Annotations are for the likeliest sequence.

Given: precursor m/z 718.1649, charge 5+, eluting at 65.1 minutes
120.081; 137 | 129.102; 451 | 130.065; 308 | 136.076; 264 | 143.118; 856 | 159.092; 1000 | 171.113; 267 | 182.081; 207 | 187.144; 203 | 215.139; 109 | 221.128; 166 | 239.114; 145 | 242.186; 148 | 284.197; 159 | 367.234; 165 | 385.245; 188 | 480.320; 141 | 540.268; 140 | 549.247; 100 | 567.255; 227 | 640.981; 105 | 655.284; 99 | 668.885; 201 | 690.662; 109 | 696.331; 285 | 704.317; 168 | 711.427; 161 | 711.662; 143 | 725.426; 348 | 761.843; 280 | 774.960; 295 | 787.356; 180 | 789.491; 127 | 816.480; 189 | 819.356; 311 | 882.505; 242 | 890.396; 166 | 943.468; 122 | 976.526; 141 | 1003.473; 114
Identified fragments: 182.081 = y1+, 567.255 = y4+, 704.317 = y5+, 890.396 = y6+, 1003.473 = y7+, 761.843 = y11++, 819.356 = y12++, 171.113 = b2+, 284.197 = b3+, 385.245 = b4+, 789.491 = b7+, 774.960 = b14++, 882.505 = b16++, 549.247 = y4-H2O+, 787.356 = y12-CH4SO++, 367.234 = b4-H2O+, 480.320 = b5-H2O+, 816.480 = b15-H2O++, 143.118 = a2+, 187.144 = int(LT-CO), 215.139 = int(LT), 239.114 = int(HT), 242.186 = int(LK), 120.081 = imm(F), 136.076 = imm(Y), 159.092 = imm(W)
Peptide matches:
* GILTLKYPIEHGIITNWDDM[+15.9949]EKIWHHTFY (0.90)
Mods: oxidation on M20; Error: +3.5 ppm; Share of listed intensity explained: 70%; Order not fixed by the main ion series: G1-I2, L5-Y7, P8-I14, T15-N16, D19-K22, H26-F28

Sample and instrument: The sample under study is from Homo sapiens. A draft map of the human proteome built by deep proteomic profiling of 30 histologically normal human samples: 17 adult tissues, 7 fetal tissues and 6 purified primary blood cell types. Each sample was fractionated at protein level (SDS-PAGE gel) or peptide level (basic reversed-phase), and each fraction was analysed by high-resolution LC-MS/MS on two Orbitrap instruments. Recorded for this sample: clinical group: histologically normal; time: adult; material: natural killer cells; extract: basic reversed-phase peptide fractionation; method: basic reversed-phase fractionation, LTQ Orbitrap Elite; fraction: 04. Ions fragmented via HCD.